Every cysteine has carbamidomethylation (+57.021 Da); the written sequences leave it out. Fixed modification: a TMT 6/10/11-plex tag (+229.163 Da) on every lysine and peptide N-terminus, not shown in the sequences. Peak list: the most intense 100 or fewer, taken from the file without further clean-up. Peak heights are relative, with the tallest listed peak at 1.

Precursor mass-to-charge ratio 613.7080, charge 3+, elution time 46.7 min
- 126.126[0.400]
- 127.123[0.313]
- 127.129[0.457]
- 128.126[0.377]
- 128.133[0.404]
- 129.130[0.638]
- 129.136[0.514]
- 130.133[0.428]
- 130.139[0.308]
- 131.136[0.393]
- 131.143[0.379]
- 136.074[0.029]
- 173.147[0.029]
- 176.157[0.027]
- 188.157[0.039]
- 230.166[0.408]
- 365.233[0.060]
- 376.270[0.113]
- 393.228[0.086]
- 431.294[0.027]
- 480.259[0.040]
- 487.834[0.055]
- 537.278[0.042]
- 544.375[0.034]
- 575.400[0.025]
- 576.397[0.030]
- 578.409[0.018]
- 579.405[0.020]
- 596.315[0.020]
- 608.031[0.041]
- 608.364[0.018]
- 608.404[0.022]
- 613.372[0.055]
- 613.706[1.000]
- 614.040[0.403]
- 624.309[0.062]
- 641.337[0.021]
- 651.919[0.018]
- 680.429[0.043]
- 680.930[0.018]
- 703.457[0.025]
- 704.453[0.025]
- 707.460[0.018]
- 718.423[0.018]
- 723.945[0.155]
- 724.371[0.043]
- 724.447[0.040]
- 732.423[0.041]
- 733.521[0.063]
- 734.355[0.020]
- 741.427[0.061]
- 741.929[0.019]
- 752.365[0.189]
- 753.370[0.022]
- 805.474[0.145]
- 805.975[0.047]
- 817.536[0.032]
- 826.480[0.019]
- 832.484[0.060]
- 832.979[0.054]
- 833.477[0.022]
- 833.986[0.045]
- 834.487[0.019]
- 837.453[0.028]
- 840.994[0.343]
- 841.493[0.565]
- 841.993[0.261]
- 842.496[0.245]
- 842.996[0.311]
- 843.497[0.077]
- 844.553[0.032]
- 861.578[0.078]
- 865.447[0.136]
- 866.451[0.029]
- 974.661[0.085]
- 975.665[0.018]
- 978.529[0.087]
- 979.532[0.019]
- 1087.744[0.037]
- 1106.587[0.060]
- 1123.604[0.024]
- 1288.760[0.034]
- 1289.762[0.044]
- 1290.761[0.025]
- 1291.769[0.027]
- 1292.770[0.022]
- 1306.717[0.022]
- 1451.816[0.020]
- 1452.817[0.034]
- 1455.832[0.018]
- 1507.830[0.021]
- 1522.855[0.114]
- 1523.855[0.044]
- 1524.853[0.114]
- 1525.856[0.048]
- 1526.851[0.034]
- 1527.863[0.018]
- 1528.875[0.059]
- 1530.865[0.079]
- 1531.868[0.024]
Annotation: 376.270 [y1 +K], 733.521 [y2 +K], 861.578 [y3 +Q], 431.294 [y3++], 974.661 [y4 +L], 487.834 [y4++], 1087.744 [y5 +L], 544.375 [y5++], 608.404 [y6++ +Q], 651.919 [y7++ +S], 680.429 [y8++ +G], 723.945 [y9++ +S], 393.228 [b1 +Y], 480.259 [b2 +S], 537.278 [b3 +G], 624.309 [b4 +S], 752.365 [b5 +Q], 865.447 [b6 +L], 978.529 [b7 +L], 1106.587 [b8 +Q], 732.423 [b9++ +K], 844.553 [y3-NH3], 734.355 [b5-H2O], 365.233 [a1], 596.315 [a4], 724.371 [a5], 837.453 [a6], 608.031 [precursor-NH3+++], 613.706 [precursor+++], 136.074 [Y immonium], 230.166 [whole tag], 126.126 [tag reporter], 127.123 [tag reporter], 127.129 [tag reporter], 128.126 [tag reporter], 128.133 [tag reporter], 129.130 [tag reporter], 129.136 [tag reporter], 130.133 [tag reporter], 130.139 [tag reporter], 131.136 [tag reporter], 131.143 [tag reporter], 608.364 [precursor-NH3+++ 13C], 614.040 [precursor+++ 13C], 680.930 [y8++ 13C], 724.447 [y9++ 13C], 753.370 [b5 13C], 866.451 [b6 13C], 975.665 [y4 13C], 979.532 [b7 13C]
Peptide candidates:
* YSGSQLLQKK - 99%
Error: -11.5 ppm; Backbone bonds with an ion: 9 of 9; Taxon: Mus musculus; Observed mass: 1838.102 Da

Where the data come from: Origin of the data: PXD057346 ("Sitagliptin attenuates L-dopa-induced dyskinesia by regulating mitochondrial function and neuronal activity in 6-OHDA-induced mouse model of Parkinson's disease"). Organism of origin: Mus musculus. Recorded for this sample: run type: fraction series; material: striatum; mixed conditions: vehicle + L-dopa and sitagliptin + L-dopa; fraction: fraction 01. Enzymatic digestion was performed using trypsin. Fragmentation: HCD; instrument: Orbitrap Exploris 240.